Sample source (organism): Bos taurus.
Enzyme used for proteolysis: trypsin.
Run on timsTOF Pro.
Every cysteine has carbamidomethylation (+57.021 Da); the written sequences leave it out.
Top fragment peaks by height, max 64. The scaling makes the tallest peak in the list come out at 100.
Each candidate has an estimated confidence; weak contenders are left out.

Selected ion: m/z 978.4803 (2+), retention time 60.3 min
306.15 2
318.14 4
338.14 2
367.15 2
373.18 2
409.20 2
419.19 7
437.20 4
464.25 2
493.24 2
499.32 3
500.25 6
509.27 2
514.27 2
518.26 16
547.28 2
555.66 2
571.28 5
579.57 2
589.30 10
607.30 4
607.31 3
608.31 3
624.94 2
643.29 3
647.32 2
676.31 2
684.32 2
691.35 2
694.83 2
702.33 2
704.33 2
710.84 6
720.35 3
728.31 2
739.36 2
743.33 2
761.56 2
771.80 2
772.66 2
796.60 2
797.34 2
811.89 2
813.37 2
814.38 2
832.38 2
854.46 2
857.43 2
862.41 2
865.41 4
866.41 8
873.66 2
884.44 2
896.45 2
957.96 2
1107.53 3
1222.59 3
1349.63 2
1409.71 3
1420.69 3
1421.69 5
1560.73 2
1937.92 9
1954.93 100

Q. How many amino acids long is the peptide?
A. It has 17 residues.

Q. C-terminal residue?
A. That is lysine (K).

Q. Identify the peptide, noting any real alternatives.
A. STFTVAQNELFEAHYAK, 90%

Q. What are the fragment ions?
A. 318.14 (b3-H2O); 409.20 (a4); 419.19 (b4-H2O); 437.20 (b4); 518.26 (y4); 589.30 (y5); 607.31 (b6); 702.33 (y12-NH3^2+); 710.84 (y12^2+); 832.38 (b8-NH3); 865.41 (y7); 884.44 (y15^2+); 1107.53 (y9); 1349.63 (y11); 1420.69 (y12); 1421.69 (b13-NH3)

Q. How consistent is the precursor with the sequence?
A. Error +1.8 ppm vs. calculated m/z 978.4785.

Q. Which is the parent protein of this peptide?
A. Sulfotransferase 1A1 (SULT1A1, P50227), residues 266 to 282.

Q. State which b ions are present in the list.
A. b4 and b6.